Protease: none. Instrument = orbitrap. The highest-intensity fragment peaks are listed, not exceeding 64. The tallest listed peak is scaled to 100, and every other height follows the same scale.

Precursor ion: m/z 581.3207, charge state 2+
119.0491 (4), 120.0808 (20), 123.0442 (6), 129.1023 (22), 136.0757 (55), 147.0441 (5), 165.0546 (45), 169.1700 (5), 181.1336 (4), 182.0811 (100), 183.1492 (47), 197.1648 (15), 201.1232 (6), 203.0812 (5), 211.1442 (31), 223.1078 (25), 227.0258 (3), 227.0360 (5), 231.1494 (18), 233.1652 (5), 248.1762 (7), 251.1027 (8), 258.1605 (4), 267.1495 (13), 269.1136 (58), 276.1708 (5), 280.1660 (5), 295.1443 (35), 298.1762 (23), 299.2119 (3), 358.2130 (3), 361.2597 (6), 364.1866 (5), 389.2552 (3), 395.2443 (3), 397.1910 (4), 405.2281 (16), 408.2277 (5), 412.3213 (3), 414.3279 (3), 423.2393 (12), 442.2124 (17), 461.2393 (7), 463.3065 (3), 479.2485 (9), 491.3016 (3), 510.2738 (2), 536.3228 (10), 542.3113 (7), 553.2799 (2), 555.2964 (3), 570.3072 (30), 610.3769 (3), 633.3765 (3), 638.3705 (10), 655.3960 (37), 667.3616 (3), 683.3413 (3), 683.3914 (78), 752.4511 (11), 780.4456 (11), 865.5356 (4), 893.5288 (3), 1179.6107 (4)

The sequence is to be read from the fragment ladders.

Precursor neutral mass is 1160.627 Da (m/z 581.3207, charge state 2+).

y series, read from the C-terminus, starting from water plus a proton (19.018):
y1 182.0811: +163.0633 = Y
y2 269.1136: +87.0325 = S
y4 479.2485: +210.1349 = a gap that may be L/I + P (this step gives no order)
What remains between the final y ion and the whole peptide (MH+)? 682.39 = a gap of unknown composition

b series, N-terminal end first, starting from the mass of a proton (1.007):
b2 276.1708: +275.1635 = a gap that may be F + K (this step gives no order)
b3 423.2393: +147.0685 = F
b4 570.3072: +147.0679 = F
b5 683.3914: +113.0842 = L/I
b6 780.4456: +97.0542 = P
b7 893.5288: +113.0832 = L/I
The whole peptide (MH+ - H2O) lies 250.09 above the last b ion, matching a gap that may be C + F, or S + Y (this step gives no order)

What the steps support is <gap 275.1635>FFLPLSY; they leave the rest open. Any L could be I.

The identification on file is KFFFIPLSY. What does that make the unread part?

KF accounts for the 275.1635 gap (calc. 275.163).
Whole peptide: calculated 1160.627 Da, measured 1160.627.

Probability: 99%
Peaks accounted for: F immonium 120.0808 | Y immonium 136.0757 | y1 182.0811 | int IP-CO 183.1492 | int LS 201.1232 | int IP 211.1442 | a2 248.1762 | y2-H2O 251.1027 | b2-H2O 258.1605 | int FF-CO 267.1495 | y2 269.1136 | b2 276.1708 | int PLS-H2O 280.1660 | int FF 295.1443 | int PLS 298.1762 | int FIP 358.2130 | y3-H2O 364.1866 | a3 395.2443 | b3-H2O 405.2281 | int FFI 408.2277 | b3 423.2393 | int FFF 442.2124 | y4-H2O 461.2393 | y4 479.2485 | a4 542.3113 | b4-NH3 553.2799 | int FFFI 555.2964 | b4 570.3072 | a5 655.3960 | b5 683.3914 | a6 752.4511 | b6 780.4456 | a7 865.5356 | b7 893.5288